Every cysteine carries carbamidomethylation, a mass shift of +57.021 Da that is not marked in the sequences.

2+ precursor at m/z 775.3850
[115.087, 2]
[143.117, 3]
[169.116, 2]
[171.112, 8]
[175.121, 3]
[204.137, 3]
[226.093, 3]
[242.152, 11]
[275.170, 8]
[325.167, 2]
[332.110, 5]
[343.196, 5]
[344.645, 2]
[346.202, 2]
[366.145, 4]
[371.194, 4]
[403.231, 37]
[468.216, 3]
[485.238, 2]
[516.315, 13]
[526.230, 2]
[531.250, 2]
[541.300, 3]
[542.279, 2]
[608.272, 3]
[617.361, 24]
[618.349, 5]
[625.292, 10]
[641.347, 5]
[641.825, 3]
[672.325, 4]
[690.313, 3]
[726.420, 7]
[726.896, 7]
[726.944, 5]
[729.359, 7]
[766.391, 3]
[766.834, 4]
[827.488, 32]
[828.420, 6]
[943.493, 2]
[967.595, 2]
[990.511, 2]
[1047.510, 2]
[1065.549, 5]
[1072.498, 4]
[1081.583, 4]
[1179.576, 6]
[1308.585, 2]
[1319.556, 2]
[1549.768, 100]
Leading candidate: VAAENGT(+79.97)PITIGAAGK
Chance of being right: 99%
Modified residues: phosphorylation on T7
Elemental formula: C63H109N18O25P
Precursor error: +0.4 ppm
Matched intensity: 76%
Neutral mass: 1548.755 Da
Fragment annotation: 204.137 = y2; 275.170 = y3; 346.202 = y4; 403.231 = y5; 516.315 = y6; 617.361 = y7; 827.488 = y9; 1065.549 = y11; 1179.576 = y12; 171.112 = b2; 242.152 = b3; 371.194 = b4; 485.238 = b5; 990.511 = y10-H2O; 1047.510 = y11-H2O; 1081.583 = y12-H3PO4; 541.300 = y12-H3PO4^2; 641.347 = y14-H3PO4^2; 468.216 = b5-NH3; 625.292 = b7-H3PO4; 143.117 = a2; 343.196 = a4; 766.391 = prec-H2O^2; 1549.768 = prec

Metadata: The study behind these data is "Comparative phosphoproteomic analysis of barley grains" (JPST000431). The study asks how abscisic acid signalling through protein phosphorylation changes during after-ripening, when barley seed dormancy is lost. Phosphoproteomes of embryos from barley grains were compared. Sample details: organism: Hordeum vulgare; material: seed embryo; extract: phosphopeptide enrichment (HAMMOC). Proteins were proteolysed with trypsin. Acquisition was done on TripleTOF 5600.